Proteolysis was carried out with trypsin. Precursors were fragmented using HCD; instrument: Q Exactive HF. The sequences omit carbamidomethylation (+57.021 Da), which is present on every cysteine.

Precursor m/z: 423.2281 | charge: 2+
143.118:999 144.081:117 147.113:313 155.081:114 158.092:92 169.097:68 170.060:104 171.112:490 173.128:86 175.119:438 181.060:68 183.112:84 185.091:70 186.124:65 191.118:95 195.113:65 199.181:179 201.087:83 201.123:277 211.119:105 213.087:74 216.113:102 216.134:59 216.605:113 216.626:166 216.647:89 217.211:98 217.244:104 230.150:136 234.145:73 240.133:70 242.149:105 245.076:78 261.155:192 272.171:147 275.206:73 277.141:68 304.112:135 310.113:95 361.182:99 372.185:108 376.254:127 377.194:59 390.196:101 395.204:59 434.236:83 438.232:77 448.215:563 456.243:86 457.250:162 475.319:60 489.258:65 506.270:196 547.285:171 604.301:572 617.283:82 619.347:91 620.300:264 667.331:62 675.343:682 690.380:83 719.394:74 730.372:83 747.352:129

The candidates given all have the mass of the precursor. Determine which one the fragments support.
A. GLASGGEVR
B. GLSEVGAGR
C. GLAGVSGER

(C)
Matched b and y ions stand at 5 for A, 3 for B and 8 for C.

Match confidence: firm
Assignments: 143.118 is a2+, 158.092 is y1-NH3+, 171.112 is b2+, 175.119 is y1+, 242.149 is b3+, 361.182 is y3+, 448.215 is y4+, 547.285 is y5+, 604.301 is y6+, 675.343 is y7+